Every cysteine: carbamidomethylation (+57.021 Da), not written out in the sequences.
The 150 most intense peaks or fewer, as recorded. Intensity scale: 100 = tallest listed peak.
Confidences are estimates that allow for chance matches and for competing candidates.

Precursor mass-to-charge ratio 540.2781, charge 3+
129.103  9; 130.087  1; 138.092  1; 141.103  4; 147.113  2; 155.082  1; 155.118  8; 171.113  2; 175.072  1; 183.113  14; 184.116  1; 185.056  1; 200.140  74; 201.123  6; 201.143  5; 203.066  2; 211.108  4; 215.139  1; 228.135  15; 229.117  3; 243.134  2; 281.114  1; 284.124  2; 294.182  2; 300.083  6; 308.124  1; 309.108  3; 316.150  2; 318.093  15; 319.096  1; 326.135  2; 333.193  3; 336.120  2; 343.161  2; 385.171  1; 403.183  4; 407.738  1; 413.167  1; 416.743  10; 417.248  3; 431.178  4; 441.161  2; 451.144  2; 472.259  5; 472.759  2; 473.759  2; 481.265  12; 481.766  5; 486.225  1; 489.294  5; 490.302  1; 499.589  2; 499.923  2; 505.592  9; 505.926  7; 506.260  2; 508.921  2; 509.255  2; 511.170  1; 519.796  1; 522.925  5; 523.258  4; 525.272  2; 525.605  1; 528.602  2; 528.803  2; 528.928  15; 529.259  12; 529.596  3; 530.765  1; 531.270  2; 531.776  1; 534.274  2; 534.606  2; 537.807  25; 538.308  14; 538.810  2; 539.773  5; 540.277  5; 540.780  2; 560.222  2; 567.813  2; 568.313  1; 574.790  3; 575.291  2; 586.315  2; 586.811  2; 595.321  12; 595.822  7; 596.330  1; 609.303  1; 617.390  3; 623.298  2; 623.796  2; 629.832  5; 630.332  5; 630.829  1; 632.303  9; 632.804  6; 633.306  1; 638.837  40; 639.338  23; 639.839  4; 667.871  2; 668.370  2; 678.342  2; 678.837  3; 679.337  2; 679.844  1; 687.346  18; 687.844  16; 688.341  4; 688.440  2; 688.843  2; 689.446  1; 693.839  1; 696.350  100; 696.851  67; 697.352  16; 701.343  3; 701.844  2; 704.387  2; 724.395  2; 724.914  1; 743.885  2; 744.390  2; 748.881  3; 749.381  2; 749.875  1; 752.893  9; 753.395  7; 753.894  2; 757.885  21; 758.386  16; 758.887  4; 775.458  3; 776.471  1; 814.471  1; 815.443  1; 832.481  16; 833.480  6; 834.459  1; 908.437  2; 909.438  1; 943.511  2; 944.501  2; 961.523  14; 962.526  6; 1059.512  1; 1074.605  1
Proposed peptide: NLDSDIEGSAKRWK (confidence 0.99)
PTMs: none; Molecular formula: C69H111N21O24; Precursor mass error: +0.9 ppm; Explained intensity: 71%; Bonds covered: 12 of 13; Precursor neutral mass: 1617.812 Da
Ion assignments: 147.113 y(1), 333.193 y(2), 489.294 y(3), 617.390 y(4), 775.458 y(6), 832.481 y(7), 416.743 y(7)^2, 961.523 y(8), 481.265 y(8)^2, 1074.605 y(9), 537.807 y(9)^2, 595.321 y(10)^2, 638.837 y(11)^2, 696.350 y(12)^2, 752.893 y(13)^2, 228.135 b(2), 343.161 b(3), 129.103 y(1)-H2O, 130.087 y(1)-NH3, 814.471 y(7)-H2O, 407.738 y(7)-H2O^2, 943.511 y(8)-H2O, 944.501 y(8)-NH3, 528.803 y(9)-H2O^2, 586.315 y(10)-H2O^2, 629.832 y(11)-H2O^2, 687.346 y(12)-H2O^2, 743.885 y(13)-H2O^2, 211.108 b(2)-NH3, 326.135 b(3)-NH3, 413.167 b(4)-NH3, 200.140 a(2), 534.274 p-H2O^3, 534.606 p-NH3^3, 540.277 p^3, 175.072 int. DS-CO, 185.056 int. DS-H2O, 201.123 int. LD-CO, 203.066 int. DS, 215.139 int. IE-CO, 229.117 int. LD, 243.134 int. IE, 300.083 int. DSD-H2O, 316.150 int. LDS, 318.093 int. DSD, 431.178 int. LDSD, 201.143 a(2) iso1, 319.096 int. DSD iso1, 417.248 y(7)^2 iso1, 481.766 y(8)^2 iso1, 490.302 y(3) iso1, 538.308 y(9)^2 iso1, 538.810 y(9)^2 iso2, 595.822 y(10)^2 iso1, 630.332 y(11)-H2O^2 iso1, 630.829 y(11)-H2O^2 iso2, 639.338 y(11)^2 iso1, 639.839 y(11)^2 iso2, 687.844 y(12)-H2O^2 iso1, 688.341 y(12)-H2O^2 iso2, 688.843 y(12)-H2O^2 iso3, 696.851 y(12)^2 iso1, 697.352 y(12)^2 iso2, 744.390 y(13)-H2O^2 iso1, 753.395 y(13)^2 iso1, 753.894 y(13)^2 iso2, 833.480 y(7) iso1, 962.526 y(8) iso1

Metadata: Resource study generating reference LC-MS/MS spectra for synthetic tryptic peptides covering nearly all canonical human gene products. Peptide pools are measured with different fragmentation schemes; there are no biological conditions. Peptides were fragmented with HCD. Sample: chemically synthesised peptides.